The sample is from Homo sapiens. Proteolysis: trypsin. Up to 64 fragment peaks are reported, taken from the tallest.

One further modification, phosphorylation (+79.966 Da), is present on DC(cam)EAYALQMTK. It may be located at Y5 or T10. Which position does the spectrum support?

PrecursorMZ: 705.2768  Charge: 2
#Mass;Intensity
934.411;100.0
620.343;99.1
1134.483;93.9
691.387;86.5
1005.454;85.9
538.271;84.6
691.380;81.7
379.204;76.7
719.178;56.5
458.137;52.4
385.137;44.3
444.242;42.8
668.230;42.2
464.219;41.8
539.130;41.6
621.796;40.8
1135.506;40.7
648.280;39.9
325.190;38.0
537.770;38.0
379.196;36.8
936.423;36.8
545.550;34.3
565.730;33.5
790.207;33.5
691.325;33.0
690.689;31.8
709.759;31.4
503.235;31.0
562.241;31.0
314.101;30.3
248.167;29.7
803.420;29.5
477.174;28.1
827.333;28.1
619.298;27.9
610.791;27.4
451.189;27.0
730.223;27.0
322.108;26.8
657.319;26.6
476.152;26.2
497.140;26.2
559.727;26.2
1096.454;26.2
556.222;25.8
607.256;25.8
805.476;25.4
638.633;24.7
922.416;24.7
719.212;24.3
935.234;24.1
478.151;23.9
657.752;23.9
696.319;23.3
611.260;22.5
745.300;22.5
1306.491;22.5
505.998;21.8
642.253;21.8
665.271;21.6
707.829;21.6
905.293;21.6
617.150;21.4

When tested against y_3+ at 379.204, y_5+ at 620.343 and y_6+ at 691.380, the placement at Y5 holds and the placement at T10 does not. The site is Y5, and the peptide is written DC(cam)EAY(ph)ALQMTK.

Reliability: 99%
What each peak is: 379.204 = y_3+, 458.137 = b_4-H2O+, 476.152 = b_4+, 503.235 = y_8++, 556.222 = int Y(ph)ALQ, 620.343 = y_5+, 691.380 = y_6+, 719.178 = b_5+, 790.207 = b_6+, 934.411 = y_7+, 1005.454 = y_8+, 1134.483 = y_9+